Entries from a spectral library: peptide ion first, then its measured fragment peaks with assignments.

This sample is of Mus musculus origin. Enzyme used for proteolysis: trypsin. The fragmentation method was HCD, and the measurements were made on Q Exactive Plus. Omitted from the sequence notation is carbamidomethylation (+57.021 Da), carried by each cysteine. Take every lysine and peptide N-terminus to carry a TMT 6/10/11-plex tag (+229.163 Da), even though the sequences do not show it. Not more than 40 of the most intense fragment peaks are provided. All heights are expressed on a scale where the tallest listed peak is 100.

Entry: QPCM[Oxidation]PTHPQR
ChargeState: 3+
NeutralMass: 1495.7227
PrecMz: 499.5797
msms:
  110.071: 100  # Imm-H
  115.086: 15
  116.070: 7
  136.075: 7
  156.076: 8
  158.092: 7  # y1-NH3
  159.076: 12
  164.929: 9
  168.076: 8
  171.112: 9
  175.118: 47  # y1
  205.632: 19
  226.117: 15  # int(PQ)
  230.169: 21  # intact tag
  236.656: 32
  258.090: 7  # int(PC)
  262.654: 35
  269.147: 11  # y4²⁺
  313.161: 7
  330.232: 9  # a1
  358.227: 98  # b1
  383.201: 15  # y3-NH3
  400.228: 76  # y3
  422.782: 7
  434.728: 8
  470.817: 8
  472.306: 12
  472.578: 7
  478.246: 24  # parent-CH4SO³⁺
  491.820: 7
  492.322: 15
  524.301: 21
  537.287: 19  # y4
  579.376: 10
  587.314: 8  # a3
  615.309: 21  # b3
  638.331: 11  # y5
  698.346: 10  # b4-CH4SO
  735.386: 31  # y6
  818.420: 6  # y7-CH4SO
Confidence: 99%

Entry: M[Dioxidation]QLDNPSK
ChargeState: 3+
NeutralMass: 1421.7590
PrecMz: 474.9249
msms:
  101.071: 5  # Imm-Q
  138.054: 12
  157.097: 8
  175.118: 8
  185.055: 6
  197.128: 7
  230.169: 59  # intact tag
  247.135: 8
  265.081: 8
  272.170: 14  # y3-NH3²⁺
  280.683: 48  # y3²⁺
  295.163: 14
  299.672: 9
  320.678: 47
  365.204: 7  # a1
  376.274: 64  # y1
  393.199: 53  # b1
  410.226: 27
  433.296: 7
  445.296: 7  # y2-H2O
  463.306: 100  # y2
  473.254: 15
  473.291: 21
  489.358: 8
  493.262: 24  # a2
  503.265: 18
  521.257: 95  # b2
  542.348: 8  # y3-H2O
  560.359: 60  # y3
  606.346: 11  # a3
  634.340: 20  # b3
  651.368: 6
  654.844: 7
  679.386: 7
  748.379: 6
  749.367: 54  # b4
  766.393: 11
  818.386: 7
  846.381: 6  # b5-NH3
  863.408: 17  # b5
Confidence: 90%

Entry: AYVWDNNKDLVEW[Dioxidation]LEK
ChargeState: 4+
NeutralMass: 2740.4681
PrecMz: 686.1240
msms:
  146.059: 19
  159.091: 34  # Imm-W
  174.054: 36
  187.086: 10
  201.123: 8  # int(DL-CO)
  202.049: 13
  229.117: 9  # int(DL)
  230.076: 7  # int(DN)
  230.169: 61  # intact tag
  273.211: 6  # a1
  301.206: 17  # b1
  302.112: 12  # int(WD)
  350.201: 7
  376.274: 84  # y1
  406.743: 8
  464.269: 32  # b2
  487.306: 13  # y2-H2O
  505.316: 100  # y2
  512.765: 10
  521.278: 14
  535.342: 8  # a3
  563.337: 48  # b3
  585.353: 7
  618.400: 32  # y3
  699.395: 14
  701.374: 9  # int(DNNK)
  705.431: 23
  749.415: 6  # b4
  774.397: 9  # b9-NH3²⁺
  782.907: 54  # b9²⁺
  804.499: 10
  812.479: 7
  836.467: 7  # y4
  839.450: 16  # b10²⁺
  839.951: 19  # b10²⁺ M+1
  864.441: 13  # b5
  888.983: 8  # b11²⁺
  965.509: 13  # y5
  1041.548: 20
  1140.616: 7
Confidence: 90%